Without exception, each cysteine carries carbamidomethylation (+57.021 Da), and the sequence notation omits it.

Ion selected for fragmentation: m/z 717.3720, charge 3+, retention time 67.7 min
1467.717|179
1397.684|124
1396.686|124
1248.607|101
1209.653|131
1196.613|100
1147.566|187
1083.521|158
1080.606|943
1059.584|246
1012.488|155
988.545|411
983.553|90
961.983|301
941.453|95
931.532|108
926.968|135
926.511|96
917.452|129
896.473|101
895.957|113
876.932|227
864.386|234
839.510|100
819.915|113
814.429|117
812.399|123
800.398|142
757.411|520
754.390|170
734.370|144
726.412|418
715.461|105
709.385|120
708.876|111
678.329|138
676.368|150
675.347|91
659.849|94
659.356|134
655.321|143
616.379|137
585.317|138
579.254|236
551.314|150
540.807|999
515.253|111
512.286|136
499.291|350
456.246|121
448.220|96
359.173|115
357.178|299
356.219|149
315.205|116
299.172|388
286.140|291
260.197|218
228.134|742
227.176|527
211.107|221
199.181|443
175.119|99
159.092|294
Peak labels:
  260.197 y_2 +IK
  512.286 y_4 +HD
  675.347 y_5 +Y
  812.399 y_6 +H
  941.453 y_7 +E
  1012.488 y_8 +A
  1083.521 y_9 +A
  1196.613 y_10 +L
  1396.686 y_12 +AE
  1467.717 y_13 +A
  734.370 y_13^2+
  876.932 y_16^2+ +DAV
  961.983 y_18^2+ +AV
  228.134 b_2 +VQ
  299.172 b_3 +A
  1209.653 b_13
  819.915 b_16^2+ +EHY
  917.452 y_17-18^2+
  211.107 b_2-17
  286.140 internal AVD
  357.178 internal AVDA
  1397.684 y_12 iso1
Sequence: VQAVDAVAAELAAEHYHDIK
Confidence: near certain, 99%
Theoretical neutral mass: 2149.0804 Da
Precursor mass error: +6.4 ppm
Bond coverage: 13 of 19
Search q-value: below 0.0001
Organism: Mus musculus
Neutral mass: 2149.094 Da

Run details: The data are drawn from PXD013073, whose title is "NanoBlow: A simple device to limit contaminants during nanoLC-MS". Source organism: Mus musculus. Recorded for this sample: material: brain tryptic digest; dose: 100 ng peptide injected. Protein cleavage by trypsin. Instrument = Q Exactive; fragmentation = HCD.